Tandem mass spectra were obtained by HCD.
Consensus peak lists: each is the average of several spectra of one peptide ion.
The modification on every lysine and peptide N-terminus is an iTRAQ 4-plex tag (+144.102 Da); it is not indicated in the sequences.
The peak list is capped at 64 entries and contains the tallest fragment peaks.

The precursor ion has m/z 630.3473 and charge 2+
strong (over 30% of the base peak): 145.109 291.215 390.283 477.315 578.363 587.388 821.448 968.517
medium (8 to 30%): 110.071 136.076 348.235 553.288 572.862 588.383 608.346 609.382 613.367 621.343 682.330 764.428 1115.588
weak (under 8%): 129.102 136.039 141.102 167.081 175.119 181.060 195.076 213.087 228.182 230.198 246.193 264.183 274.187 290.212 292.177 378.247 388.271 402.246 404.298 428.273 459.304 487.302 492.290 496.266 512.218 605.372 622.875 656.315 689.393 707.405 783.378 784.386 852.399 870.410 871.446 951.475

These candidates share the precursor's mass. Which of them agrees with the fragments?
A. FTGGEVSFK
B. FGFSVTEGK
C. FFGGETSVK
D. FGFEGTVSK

Option C, FFGGETSVK.

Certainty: secure, 99%
Annotated peaks: 291.22 -> y1, 390.28 -> y2, 477.32 -> y3, 578.36 -> y4, 707.41 -> y5, 764.43 -> y6, 821.45 -> y7, 968.52 -> y8, 292.18 -> b1, 496.27 -> b3, 553.29 -> b4, 682.33 -> b5, 783.38 -> b6, 870.41 -> b7, 274.19 -> y1-17, 459.30 -> y3-18, 689.39 -> y5-18, 852.40 -> b7-18, 951.48 -> b8-18, 264.18 -> a1, 621.34 -> p-18(2+), 145.11 -> intact tag